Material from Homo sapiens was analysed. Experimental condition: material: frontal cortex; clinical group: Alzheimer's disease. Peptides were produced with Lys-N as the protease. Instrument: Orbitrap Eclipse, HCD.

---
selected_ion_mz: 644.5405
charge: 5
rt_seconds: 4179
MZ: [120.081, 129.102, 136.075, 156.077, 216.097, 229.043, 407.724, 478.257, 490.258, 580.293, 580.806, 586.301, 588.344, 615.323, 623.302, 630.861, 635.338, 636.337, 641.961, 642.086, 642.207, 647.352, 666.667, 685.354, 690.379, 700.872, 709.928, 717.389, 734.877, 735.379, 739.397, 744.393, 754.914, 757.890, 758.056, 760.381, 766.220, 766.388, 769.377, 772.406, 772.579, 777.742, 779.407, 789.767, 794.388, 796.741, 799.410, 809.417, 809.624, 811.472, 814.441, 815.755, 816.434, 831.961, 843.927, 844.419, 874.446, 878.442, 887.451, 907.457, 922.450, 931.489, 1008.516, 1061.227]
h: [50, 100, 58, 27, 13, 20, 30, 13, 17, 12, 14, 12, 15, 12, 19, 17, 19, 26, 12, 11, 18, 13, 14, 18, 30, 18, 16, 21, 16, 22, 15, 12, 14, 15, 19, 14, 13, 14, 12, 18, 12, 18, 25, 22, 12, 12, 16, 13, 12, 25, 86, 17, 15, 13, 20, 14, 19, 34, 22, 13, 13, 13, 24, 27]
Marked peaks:
ion	m/z
y5	588.344
y6 +E	717.389
y7 +P	814.441
y7 2+	407.724
b15 2+	779.407
b16 2+ +E	843.927
b17 2+ +S	887.451
b19 2+ +IE	1008.516
b14-H2O 2+	734.877
b14-NH3 2+	735.379
b17-H2O 2+	878.442
immonium Y	136.075
Ranked matches:
1. KRAASVRQNSATESAESIEIYIPEAQTRL, 90%
Mods: none; Formula: C136H228N42O48; Theoretical neutral mass: 3217.6691 Da; Mass error: -0.9 ppm; Intensity explained: 28%; Protein's organism: Homo sapiens; Observed mass: 3217.666 Da; Residues the ladder does not order: K1-A15, I18-E19, I20-I22, A25-L29